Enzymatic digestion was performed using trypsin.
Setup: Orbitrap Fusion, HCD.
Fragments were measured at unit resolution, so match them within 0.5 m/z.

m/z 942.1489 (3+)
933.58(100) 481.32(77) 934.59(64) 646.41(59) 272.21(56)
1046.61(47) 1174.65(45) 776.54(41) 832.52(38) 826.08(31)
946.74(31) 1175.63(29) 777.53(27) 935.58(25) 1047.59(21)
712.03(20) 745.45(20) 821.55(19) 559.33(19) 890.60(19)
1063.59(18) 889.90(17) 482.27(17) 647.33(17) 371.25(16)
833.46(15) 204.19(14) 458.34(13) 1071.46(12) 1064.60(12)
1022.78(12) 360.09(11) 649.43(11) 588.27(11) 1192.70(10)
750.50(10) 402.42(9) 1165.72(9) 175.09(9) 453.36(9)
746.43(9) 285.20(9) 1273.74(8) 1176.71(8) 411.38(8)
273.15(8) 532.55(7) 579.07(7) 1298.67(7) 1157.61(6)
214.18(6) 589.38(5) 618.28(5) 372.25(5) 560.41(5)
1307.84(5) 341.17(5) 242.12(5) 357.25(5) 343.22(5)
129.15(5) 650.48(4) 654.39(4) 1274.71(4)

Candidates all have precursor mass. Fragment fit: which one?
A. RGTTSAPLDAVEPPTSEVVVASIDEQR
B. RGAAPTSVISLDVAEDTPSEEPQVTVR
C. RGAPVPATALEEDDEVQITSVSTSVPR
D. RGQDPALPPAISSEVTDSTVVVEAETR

Best fit: C
Matched ions (b and y): 2 for A, 8 for B, 30 for C and 6 for D.

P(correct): 99%
Peak annotations:
* 175.09 = y1
* 272.21 = y2
* 371.25 = y3
* 458.34 = y4
* 559.33 = y5
* 646.41 = y6
* 745.45 = y7
* 832.52 = y8
* 933.58 = y9
* 1046.61 = y10
* 1174.65 = y11
* 1273.74 = y12
* 214.18 = b2
* 285.20 = b3
* 481.32 = b5
* 649.43 = b7
* 750.50 = b8
* 821.55 = b9
* 411.38 = b9^2
* 1063.59 = b11
* 532.55 = b11^2
* 1192.70 = b12
* 1307.84 = b13
* 654.39 = b13^2
* 712.03 = b14^2
* 776.54 = b15^2
* 826.08 = b16^2
* 889.90 = b17^2
* 946.74 = b18^2
* 1157.61 = y11-17
* 129.15 = a1
* 453.36 = a5
* 372.25 = y3 M+1
* 482.27 = b5 M+1
* 647.33 = y6 M+1
* 650.48 = b7 M+1
* 746.43 = y7 M+1
* 833.46 = y8 M+1
* 1047.59 = y10 M+1
* 1064.60 = b11 M+1
* 1274.71 = y12 M+1